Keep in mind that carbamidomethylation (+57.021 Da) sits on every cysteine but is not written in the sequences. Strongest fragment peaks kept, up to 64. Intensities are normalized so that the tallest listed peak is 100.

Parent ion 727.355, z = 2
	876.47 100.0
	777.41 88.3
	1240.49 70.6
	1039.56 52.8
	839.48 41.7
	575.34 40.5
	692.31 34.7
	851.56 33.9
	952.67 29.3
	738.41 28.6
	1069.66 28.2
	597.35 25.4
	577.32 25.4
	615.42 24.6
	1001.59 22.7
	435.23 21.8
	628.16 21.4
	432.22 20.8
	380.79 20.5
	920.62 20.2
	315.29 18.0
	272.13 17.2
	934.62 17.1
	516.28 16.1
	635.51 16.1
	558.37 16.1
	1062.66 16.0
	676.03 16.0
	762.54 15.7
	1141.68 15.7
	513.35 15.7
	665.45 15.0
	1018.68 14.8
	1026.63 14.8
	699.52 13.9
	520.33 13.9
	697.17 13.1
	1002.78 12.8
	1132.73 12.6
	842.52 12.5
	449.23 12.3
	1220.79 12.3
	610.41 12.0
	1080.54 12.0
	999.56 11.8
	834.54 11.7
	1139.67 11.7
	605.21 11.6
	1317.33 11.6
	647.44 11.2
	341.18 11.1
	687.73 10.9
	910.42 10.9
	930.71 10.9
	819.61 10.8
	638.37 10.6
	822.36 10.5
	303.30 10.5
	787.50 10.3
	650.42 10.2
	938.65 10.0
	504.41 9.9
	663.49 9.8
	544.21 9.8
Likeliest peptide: ELAAMVFGDGGSATK (prob. 90%)
Elemental formula: C62H100N16O22S | Calculated monoisotopic mass: 1452.6919 Da | Explained intensity: 19% | Measured neutral mass: 1452.695 Da | Order not shown by the fragments: E1-A4, G10-K15
Fragment annotation: 516.28: b5, 520.33: y6, 597.35: b6-H2O, 615.42: b6, 635.51: y7, 692.31: y8, 762.54: b7, 819.61: b8, 839.48: y9, 934.62: b9, 938.65: y10, 1069.66: y11

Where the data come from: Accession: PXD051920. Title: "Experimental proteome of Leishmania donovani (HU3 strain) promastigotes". Source organism: Leishmania donovani. Sample details: strain: HU3; material: promastigote cells; time: mid-logarithmic growth phase; medium: RPMI with 10% fetal bovine serum and hemin. Digested with trypsin. Instrument = LTQ Orbitrap Velos. Expect fragment mass errors of up to 0.5 m/z.